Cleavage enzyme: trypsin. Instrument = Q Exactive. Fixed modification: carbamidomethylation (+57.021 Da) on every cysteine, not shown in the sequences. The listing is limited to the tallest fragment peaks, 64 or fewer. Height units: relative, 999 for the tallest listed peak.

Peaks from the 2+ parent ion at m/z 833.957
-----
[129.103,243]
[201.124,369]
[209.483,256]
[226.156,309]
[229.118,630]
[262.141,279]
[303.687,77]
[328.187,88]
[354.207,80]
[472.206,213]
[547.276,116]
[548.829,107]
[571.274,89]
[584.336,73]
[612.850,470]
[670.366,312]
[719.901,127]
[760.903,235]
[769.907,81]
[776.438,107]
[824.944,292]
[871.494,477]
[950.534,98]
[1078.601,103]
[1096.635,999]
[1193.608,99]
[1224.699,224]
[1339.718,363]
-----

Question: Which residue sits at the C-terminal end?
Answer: Lysine, K.

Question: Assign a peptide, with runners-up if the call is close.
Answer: DLVDGAPKPVKEGVDK
Match confidence: high, 99%

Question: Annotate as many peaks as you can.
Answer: y1-H2O+ 129.103, a2+ 201.124, internal-PK 226.156, b2+ 229.118, y2+ 262.141, b3+ 328.187, y5+ 547.276, y10++ 548.829, b6+ 571.274, y11++ 584.336, y12++ 612.850, y13++ 670.366, y14++ 719.901, b15++ 760.903, y15++ 776.438, prec-H2O++ 824.944, y8+ 871.494, y10+ 1096.635, y12+ 1224.699, y13+ 1339.718

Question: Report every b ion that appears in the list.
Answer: b2, b3, b6 and b15.